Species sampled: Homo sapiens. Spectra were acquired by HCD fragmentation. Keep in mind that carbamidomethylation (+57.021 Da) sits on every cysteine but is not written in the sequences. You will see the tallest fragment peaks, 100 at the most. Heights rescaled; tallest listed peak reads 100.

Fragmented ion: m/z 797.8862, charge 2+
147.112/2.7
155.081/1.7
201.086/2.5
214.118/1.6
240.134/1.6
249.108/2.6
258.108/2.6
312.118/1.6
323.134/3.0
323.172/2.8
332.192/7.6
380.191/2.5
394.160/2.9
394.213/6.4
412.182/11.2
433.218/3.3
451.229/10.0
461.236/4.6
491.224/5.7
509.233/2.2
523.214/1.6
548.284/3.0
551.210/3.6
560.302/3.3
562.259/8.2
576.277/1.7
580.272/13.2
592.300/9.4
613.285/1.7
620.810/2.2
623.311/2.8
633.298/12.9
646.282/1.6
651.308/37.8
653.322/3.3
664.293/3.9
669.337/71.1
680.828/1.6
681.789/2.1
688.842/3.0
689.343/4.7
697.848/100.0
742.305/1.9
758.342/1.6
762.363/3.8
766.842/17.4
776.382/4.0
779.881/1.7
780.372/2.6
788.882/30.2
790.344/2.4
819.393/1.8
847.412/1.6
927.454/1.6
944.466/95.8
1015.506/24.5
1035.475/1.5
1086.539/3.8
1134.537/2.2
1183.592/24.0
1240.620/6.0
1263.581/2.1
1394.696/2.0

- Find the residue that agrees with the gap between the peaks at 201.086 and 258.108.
  That is a gap of 57.022, so it matches glycine (G) (residue mass 57.021).

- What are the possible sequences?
  #1 AEGPGPAAPASEVEGQK, probability 99%

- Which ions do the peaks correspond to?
  147.112 is y1; 332.192 is y3; 461.236 is y4; 560.302 is y5; 689.343 is y6; 776.382 is y7; 847.412 is y8; 944.466 is y9; 1015.506 is y10; 1086.539 is y11; 1183.592 is y12; 592.300 is y12^2; 1240.620 is y13; 620.810 is y13^2; 669.337 is y14^2; 1394.696 is y15; 697.848 is y15^2; 762.363 is y16^2; 201.086 is b2; 258.108 is b3; 412.182 is b5; 509.233 is b6; 580.272 is b7; 651.308 is b8; 819.393 is b10; 1035.475 is b12; 1134.537 is b13; 1263.581 is b14; 688.842 is y15-18^2; 491.224 is b6-18; 562.259 is b7-18; 633.298 is b8-18; 623.311 is a8; 788.882 is prec-18^2; 155.081 is GP internal; 240.134 is PAA internal; 323.172 is PGPA internal; 613.285 is PASEVE internal

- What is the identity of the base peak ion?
  Identity of m/z 697.848: y15^2 - the last 15 residues (GPGPAAPASEVEGQK), charge 2+.

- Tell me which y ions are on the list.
  y1, y3, y4, y5, y6, y7, y8, y9, y10, y11, y12, y13, y14, y15 and y16.

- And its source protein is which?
  C-Jun-amino-terminal kinase-interacting protein 3 (MAPK8IP3, Q9UPT6), residues 1262 to 1278.